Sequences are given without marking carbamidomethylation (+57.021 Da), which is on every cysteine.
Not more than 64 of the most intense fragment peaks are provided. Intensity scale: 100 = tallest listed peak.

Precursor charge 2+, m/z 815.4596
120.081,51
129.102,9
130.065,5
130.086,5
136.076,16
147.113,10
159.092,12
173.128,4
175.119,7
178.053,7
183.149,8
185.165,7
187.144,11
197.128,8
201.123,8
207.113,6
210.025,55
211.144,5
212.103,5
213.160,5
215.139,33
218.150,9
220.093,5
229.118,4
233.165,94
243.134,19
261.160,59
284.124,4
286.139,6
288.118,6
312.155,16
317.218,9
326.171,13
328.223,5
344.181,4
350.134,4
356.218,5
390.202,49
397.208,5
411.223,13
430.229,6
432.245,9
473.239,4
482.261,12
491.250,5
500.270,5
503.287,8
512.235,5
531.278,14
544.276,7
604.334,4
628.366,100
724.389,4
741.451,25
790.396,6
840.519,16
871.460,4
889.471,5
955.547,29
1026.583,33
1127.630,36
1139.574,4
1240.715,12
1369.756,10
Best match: FIELTADVIPVDVAK
Estimated confidence: high, 99%
Theoretical neutral mass: 1628.9025 Da
Precursor mass error: +1.3 ppm
Taxon: Porites lobata
Fragment matches: [(120.081, "immonium F"), (129.102, "y1-H2O+"), (130.086, "y1-NH3+"), (147.113, "y1+"), (183.149, "int(IP-CO)"), (185.165, "int(VI-CO)"), (187.144, "int(LT-CO)"), (197.128, "int(PV)"), (201.123, "y2-NH3+"), (211.144, "int(IP)"), (213.160, "int(VI)"), (215.139, "int(LT)"), (218.150, "y2+"), (233.165, "a2+"), (243.134, "int(IE)"), (261.160, "b2+"), (286.139, "int(ADV)"), (288.118, "int(TAD)"), (312.155, "int(PVD)"), (317.218, "y3+"), (326.171, "int(ELT-H2O)"), (344.181, "int(ELT)"), (356.218, "int(IEL)"), (390.202, "b3+"), (411.223, "int(PVDV)"), (432.245, "y4+"), (482.261, "int(PVDVA)"), (503.287, "b4+"), (604.334, "b5+"), (628.366, "y6+"), (741.451, "y7+"), (790.396, "b7+"), (840.519, "y8+"), (871.460, "b8-H2O+"), (889.471, "b8+"), (955.547, "y9+"), (1026.583, "y10+"), (1127.630, "y11+"), (1240.715, "y12+"), (1369.756, "y13+")]

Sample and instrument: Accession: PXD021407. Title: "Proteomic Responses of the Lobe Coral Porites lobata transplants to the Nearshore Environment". Sample origin: Porites lobata. Experimental condition: material: coral fragment; extract: host S9 post-mitochondrial protein fraction, tryptic digest. The protease here was trypsin. Precursors were fragmented using HCD; instrument: Q Exactive.